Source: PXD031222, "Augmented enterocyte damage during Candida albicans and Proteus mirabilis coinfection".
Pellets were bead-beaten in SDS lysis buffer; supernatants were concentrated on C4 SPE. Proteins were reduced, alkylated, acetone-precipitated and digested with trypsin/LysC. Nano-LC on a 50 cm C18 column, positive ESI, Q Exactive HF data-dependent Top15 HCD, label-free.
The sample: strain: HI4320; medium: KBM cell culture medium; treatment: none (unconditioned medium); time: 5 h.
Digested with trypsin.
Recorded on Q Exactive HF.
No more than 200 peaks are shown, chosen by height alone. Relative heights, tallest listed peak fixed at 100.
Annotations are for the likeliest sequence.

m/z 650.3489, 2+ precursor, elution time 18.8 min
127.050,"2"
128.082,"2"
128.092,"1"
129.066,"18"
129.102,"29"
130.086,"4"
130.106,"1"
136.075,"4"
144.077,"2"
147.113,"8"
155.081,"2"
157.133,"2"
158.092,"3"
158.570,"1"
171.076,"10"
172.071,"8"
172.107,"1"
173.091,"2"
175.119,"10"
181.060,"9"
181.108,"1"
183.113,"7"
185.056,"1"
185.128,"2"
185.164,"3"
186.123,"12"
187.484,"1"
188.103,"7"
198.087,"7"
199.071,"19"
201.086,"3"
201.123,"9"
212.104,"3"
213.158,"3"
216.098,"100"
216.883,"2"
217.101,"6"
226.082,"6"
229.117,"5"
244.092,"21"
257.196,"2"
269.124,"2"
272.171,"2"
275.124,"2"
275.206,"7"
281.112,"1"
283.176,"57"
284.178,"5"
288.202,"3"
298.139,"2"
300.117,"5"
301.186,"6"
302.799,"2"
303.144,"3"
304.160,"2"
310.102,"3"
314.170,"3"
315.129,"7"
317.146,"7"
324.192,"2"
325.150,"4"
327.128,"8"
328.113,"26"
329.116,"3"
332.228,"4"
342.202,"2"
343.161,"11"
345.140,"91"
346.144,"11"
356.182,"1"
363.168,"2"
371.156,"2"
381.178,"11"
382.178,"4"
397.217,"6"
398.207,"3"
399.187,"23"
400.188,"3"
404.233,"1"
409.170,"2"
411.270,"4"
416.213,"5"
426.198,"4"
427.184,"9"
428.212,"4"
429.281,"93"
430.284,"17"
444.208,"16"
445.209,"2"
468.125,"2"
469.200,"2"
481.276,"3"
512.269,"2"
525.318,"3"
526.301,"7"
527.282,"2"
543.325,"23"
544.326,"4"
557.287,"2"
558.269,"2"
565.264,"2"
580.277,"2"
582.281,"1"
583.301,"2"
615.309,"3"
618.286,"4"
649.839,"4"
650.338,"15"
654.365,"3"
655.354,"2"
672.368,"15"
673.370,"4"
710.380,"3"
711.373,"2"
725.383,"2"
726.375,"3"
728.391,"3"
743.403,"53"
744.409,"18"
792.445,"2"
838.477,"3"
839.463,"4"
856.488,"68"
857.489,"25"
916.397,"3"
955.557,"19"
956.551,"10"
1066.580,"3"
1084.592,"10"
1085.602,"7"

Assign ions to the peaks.
147.113 = y1, 275.206 = y2, 332.228 = y3, 429.281 = y4, 543.325 = y5, 672.368 = y6, 743.403 = y7, 856.488 = y8, 955.557 = y9, 1084.592 = y10, 216.098 = b2, 345.140 = b3, 444.208 = b4, 557.287 = b5, 129.102 = y1-18, 130.086 = y1-17, 257.196 = y2-18, 411.270 = y4-18, 526.301 = y5-17, 726.375 = y7-17, 838.477 = y8-18, 839.463 = y8-17, 1066.580 = y10-18, 198.087 = b2-18, 199.071 = b2-17, 327.128 = b3-18, 328.113 = b3-17, 426.198 = b4-18, 427.184 = b4-17, 188.103 = a2, 317.146 = a3, 416.213 = a4, 155.081 = internal PG, 157.133 = internal IA-28, 173.091 = internal AE-28, 185.128 = internal IA, 185.164 = internal VI-28, 186.123 = internal GK, 201.086 = internal AE, 201.123 = internal EV-28, 212.104 = internal NP, 213.158 = internal VI, 226.082 = internal NE-18, 229.117 = internal EV, 244.092 = internal NE, 269.124 = internal NPG, 283.176 = internal PGK, 314.170 = internal IAE, 315.129 = internal AEN, 324.192 = internal EVI-18, 325.150 = internal NEV-18, 342.202 = internal EVI, 343.161 = internal NEV, 397.217 = internal NPGK, 428.212 = internal IAEN, 130.106 = y1-18+i, 217.101 = b2+i, 284.178 = internal PGK+i, 329.116 = b3-17+i, 346.144 = b3+i, 430.284 = y4+i, 445.209 = b4+i, 544.326 = y5+i, 673.370 = y6+i, 744.409 = y7+i, 857.489 = y8+i, 1085.602 = y10+i

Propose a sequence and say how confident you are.
1. TNEVIAENPGKK, probability 99%

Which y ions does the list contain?
y1, y2, y3, y4, y5, y6, y7, y8, y9 and y10.

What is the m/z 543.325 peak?
m/z: 543.325 | Ion: y5 | Description: the last 5 residues (NPGKK), charge 1+

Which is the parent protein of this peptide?
6-phosphogluconate dehydrogenase, decarboxylating (gnd, B4ESZ4, Proteus mirabilis), residues 39 to 50.

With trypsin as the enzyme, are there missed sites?
1 in total, after K11.